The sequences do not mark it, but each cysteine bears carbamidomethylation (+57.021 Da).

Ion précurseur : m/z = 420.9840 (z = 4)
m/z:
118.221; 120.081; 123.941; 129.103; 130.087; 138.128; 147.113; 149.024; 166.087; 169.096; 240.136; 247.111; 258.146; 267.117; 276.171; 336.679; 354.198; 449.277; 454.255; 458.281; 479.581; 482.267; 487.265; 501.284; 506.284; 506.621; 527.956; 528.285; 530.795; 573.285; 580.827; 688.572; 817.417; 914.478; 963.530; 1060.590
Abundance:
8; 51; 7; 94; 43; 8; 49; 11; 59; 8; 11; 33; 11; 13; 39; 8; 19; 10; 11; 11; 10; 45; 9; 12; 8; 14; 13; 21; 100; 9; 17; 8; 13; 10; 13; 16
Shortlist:
1) VM(ox)FKVPGFDRVLEK | probable
Modifications: oxidation on M2
Precursor error: -0.0 ppm
Matched intensity: 65%
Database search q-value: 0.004
Protein: Acyl-coenzyme A thioesterase 13 (Acot13, Q9CQR4)
Protein positions: 14-27
Order not fixed by the main ion series: F3-V5, G7-E13
What each peak is: y1+ = 147.113, y8+ = 963.530, y8++ = 482.267, y9+ = 1060.590, y9++ = 530.795, y9+++ = 354.198, y13+++ = 527.956, b2+ = 247.111, y1-H2O+ = 129.103, y1-NH3+ = 130.087, y2-H2O+ = 258.146, b4-CH4SO+ = 458.281, int. FK = 276.171, immonium F = 120.081

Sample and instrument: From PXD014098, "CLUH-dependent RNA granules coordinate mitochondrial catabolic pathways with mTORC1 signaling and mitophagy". The sample derives from Mus musculus. The study asks how the mRNA-binding protein CLUH organises mitochondrial metabolism in liver cells in response to nutrients. Label-free proteomics compared primary hepatocytes from liver-specific Cluh knockout mice and wild-type littermates, under basal glucose-rich medium and after 2 h of HBSS starvation. Sample details: material: primary hepatocytes; genotype: liver-specific Cluh knockout. Protease: trypsin. The instrument in this experiment was Q Exactive; ions were fragmented by HCD.